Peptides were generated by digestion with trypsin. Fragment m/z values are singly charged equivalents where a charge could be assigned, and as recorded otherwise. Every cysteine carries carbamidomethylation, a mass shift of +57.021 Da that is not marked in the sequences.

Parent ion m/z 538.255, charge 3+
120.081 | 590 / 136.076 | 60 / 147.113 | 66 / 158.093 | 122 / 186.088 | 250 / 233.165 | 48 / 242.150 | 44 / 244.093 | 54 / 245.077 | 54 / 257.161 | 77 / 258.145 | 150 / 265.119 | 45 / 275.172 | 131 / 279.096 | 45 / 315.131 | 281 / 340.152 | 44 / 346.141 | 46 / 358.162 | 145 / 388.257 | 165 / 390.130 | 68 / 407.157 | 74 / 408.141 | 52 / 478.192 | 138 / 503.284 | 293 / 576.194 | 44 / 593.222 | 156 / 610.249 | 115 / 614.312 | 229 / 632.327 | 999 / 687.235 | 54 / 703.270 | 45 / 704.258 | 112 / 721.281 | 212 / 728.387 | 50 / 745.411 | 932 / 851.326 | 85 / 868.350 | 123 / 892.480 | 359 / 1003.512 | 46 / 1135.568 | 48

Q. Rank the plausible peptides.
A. NAEYDQFLEDLQK, confident, 99%

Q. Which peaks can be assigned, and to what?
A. 120.081: imm. F; 136.076: imm. Y; 147.113: y1; 158.093: a2; 186.088: b2; 242.150: internal LQ; 244.093: internal DQ; 245.077: internal ED; 257.161: y2-H2O; 258.145: y2-NH3; 275.172: y2; 279.096: internal YD; 315.131: b3; 340.152: internal LED-H2O; 358.162: internal LED; 388.257: y3; 390.130: internal EYD-H2O; 407.157: internal YDQ; 408.141: internal EYD; 478.192: b4; 503.284: y4; 576.194: b5-NH3; 593.222: b5; 614.312: y5-H2O; 632.327: y5; 703.270: b6-H2O; 704.258: b6-NH3; 721.281: b6; 728.387: y6-NH3; 745.411: y6; 851.326: b7-NH3; 868.350: b7; 892.480: y7; 1003.512: y8-NH3; 1135.568: y9